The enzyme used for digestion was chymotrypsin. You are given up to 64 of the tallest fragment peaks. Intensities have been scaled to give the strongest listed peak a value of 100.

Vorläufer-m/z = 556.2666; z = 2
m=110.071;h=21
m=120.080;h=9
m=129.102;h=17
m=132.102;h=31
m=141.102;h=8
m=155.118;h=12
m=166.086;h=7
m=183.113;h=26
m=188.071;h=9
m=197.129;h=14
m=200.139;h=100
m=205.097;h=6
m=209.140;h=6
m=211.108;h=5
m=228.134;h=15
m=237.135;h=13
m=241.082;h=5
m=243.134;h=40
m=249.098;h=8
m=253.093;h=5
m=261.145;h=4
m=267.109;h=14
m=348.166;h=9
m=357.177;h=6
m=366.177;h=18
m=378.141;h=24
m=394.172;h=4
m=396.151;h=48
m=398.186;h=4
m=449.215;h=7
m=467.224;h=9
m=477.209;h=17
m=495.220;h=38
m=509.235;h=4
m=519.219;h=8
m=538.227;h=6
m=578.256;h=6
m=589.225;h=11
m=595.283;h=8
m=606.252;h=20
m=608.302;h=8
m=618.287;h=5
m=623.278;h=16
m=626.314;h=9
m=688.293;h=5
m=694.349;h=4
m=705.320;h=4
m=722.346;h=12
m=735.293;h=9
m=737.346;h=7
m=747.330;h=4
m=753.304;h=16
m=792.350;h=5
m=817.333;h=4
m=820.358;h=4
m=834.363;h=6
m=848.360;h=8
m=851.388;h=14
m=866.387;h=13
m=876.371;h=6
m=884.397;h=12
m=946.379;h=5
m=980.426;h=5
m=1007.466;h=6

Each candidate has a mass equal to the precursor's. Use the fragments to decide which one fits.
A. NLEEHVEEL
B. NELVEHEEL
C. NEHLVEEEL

A

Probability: 0.99
Identified fragments: 200.14 = a2+, 396.15 = int(EEH), 243.13 = y2-H2O+, 495.22 = int(EEHV), 132.10 = y1+, 378.14 = int(EEH-H2O), 110.07 = Imm-H, 606.25 = b5-NH3+, 366.18 = int(EHV), 623.28 = b5+, 228.13 = b2+, 851.39 = b7+, 267.11 = int(EH), 237.14 = int(HV), 866.39 = y7-H2O+, 722.35 = b6+, 884.40 = y7+, 348.17 = int(EHV-H2O), 626.31 = y5+, 249.10 = int(EH-H2O), 608.30 = y5-H2O+, 595.28 = a5+, 737.35 = y6-H2O+, 834.36 = b7-NH3+, 357.18 = b3+, 209.14 = int(HV-CO), 980.43 = b8+, 211.11 = b2-NH3+, 694.35 = a6+, 705.32 = b6-NH3+, 509.24 = int(LEEH), 261.15 = y2+